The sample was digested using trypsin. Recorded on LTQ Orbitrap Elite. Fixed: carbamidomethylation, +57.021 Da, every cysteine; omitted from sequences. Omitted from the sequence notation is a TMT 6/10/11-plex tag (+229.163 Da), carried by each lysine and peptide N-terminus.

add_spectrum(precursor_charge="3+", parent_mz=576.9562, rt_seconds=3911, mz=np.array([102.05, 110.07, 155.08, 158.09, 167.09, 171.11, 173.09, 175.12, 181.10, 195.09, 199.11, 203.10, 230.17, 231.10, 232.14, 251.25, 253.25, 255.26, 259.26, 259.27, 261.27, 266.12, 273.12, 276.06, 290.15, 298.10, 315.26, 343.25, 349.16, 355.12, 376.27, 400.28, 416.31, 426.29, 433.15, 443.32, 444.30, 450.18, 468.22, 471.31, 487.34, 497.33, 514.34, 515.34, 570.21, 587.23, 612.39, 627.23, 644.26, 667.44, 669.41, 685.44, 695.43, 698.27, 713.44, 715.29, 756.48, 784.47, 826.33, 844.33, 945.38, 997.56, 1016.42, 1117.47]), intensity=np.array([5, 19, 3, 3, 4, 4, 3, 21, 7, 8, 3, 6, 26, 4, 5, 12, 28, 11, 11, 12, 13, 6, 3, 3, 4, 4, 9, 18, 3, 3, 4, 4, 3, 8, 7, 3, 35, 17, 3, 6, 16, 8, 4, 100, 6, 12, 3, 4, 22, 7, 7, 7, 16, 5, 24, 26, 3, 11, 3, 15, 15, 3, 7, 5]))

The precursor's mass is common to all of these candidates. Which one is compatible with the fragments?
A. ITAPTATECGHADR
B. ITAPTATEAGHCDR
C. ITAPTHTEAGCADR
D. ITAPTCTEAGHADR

Option B.

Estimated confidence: 99%
Labelled peaks:
y1: 175.12
y2: 290.15
y3: 450.18
y4: 587.23
y5: 644.26
y6: 715.29
y7: 844.33
y8: 945.38
y9: 1016.42
y10: 1117.47
b1: 343.25
b2: 444.30
b3: 515.34
b4: 612.39
b5: 713.44
b6: 784.47
y1-NH3: 158.09
y2-NH3: 273.12
y3-NH3: 433.15
y4-NH3: 570.21
y5-NH3: 627.23
y6-NH3: 698.27
y7-H2O: 826.33
b2-H2O: 426.29
b3-H2O: 497.33
b5-H2O: 695.43
a1: 315.26
a2: 416.31
a3: 487.34
a5: 685.44
a6: 756.48
internal TA-H2O: 155.08
internal GH-CO: 167.09
internal PT-CO: 171.11
internal TA: 173.09
internal PT-H2O: 181.10
internal GH: 195.09
internal PT: 199.11
internal TE-CO: 203.10
internal TE: 231.10
internal AGH: 266.12
internal CD: 276.06
internal HC: 298.10
internal GHC: 355.12
imm. E: 102.05
imm. H: 110.07
cleaved tag: 230.17